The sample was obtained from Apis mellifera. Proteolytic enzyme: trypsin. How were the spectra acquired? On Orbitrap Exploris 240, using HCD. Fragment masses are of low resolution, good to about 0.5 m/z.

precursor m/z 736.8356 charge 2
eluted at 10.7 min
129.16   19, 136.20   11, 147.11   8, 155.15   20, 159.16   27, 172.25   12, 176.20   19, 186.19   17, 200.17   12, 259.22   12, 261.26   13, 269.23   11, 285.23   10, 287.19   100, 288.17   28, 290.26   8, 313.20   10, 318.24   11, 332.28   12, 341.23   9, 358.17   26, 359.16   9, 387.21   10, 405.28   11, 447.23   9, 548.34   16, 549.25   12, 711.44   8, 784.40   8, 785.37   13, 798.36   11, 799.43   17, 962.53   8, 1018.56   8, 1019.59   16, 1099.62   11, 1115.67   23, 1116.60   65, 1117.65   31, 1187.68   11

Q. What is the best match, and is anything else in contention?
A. {"TGQAPGYSYTDANK": 0.99}

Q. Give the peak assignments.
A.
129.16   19 y1-H2O, 136.20   11 immonium Y, 147.11   8 y1, 155.15   20 ?, 159.16   27 b2, 172.25   12 ?, 176.20   19 ?, 186.19   17 ?, 200.17   12 ?, 259.22   12 a3, 261.26   13 y2, 269.23   11 b3-H2O, 285.23   10 ?, 287.19   100 b3, 288.17   28 ?, 290.26   8 ?, 313.20   10 ?, 318.24   11 ?, 332.28   12 y3, 341.23   9 b4-NH3, 358.17   26 b4, 359.16   9 b4 13C, 387.21   10 ?, 405.28   11 ?, 447.23   9 y4, 548.34   16 y5, 549.25   12 ?, 711.44   8 y6, 784.40   8 ?, 785.37   13 ?, 798.36   11 y7, 799.43   17 ?, 962.53   8 ?, 1018.56   8 y9, 1019.59   16 ?, 1099.62   11 ?, 1115.67   23 y10, 1116.60   65 ?, 1117.65   31 ?, 1187.68   11 ?